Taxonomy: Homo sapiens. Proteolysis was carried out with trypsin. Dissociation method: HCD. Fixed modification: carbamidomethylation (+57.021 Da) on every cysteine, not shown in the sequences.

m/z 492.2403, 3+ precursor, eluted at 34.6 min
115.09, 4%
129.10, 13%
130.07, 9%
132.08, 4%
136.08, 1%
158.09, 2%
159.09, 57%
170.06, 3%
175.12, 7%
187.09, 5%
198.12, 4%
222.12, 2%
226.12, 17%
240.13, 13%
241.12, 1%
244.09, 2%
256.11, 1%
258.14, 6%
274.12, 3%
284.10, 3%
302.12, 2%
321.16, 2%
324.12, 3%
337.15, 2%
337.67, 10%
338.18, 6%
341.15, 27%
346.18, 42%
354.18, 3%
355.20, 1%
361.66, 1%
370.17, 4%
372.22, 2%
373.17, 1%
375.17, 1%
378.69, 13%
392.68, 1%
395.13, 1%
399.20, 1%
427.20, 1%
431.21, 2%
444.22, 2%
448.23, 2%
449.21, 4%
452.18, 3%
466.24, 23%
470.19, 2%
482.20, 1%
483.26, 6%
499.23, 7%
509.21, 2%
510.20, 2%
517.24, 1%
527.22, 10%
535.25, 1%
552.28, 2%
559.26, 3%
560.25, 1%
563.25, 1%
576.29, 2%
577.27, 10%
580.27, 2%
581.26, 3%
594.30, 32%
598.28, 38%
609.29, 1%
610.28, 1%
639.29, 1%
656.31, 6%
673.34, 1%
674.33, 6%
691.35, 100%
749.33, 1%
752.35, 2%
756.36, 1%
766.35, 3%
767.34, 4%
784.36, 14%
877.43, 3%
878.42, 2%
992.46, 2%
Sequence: KEPQDWPQQYR (confidence 0.99)
Modifications: none | Molecular formula: C66H95N19O20 | Explained intensity: 80% | Bonds covered: 9 of 10 | From protein: Melanoma-associated antigen E1 (MAGEE1, Q9HCI5) | Residues: 924-934 | Species: Homo sapiens | Order not fixed by the main ion series: K1-E2
Peak labels: imm Y = 136.08; y(1)-NH3 = 158.09; imm W = 159.09; y(1) = 175.12; int. PQ-CO = 198.12; int. PQ = 226.12; b(2)-H2O = 240.13; b(2)-NH3 = 241.12; int. QD = 244.09; b(2) = 258.14; int. DW-CO = 274.12; int. DW = 302.12; y(2)-NH3 = 321.16; y(5)-NH3++ = 337.67; y(2) = 338.18; int. PQD = 341.15; y(5)++ = 346.18; int. PQQ = 354.18; b(3) = 355.20; b(6)++ = 392.68; y(3)-H2O = 448.23; y(3)-NH3 = 449.21; y(3) = 466.24; int. EPQD = 470.19; b(4) = 483.26; int. PQQY = 517.24; int. PQDW = 527.22; y(4)-H2O = 576.29; y(4)-NH3 = 577.27; b(5)-H2O = 580.27; b(5)-NH3 = 581.26; y(4) = 594.30; b(5) = 598.28; y(9)++ = 609.29; y(5)-NH3 = 674.33; y(5) = 691.35; a(6) = 756.36; b(6)-H2O = 766.35; b(6)-NH3 = 767.34; b(6) = 784.36; y(6) = 877.43; y(7) = 992.46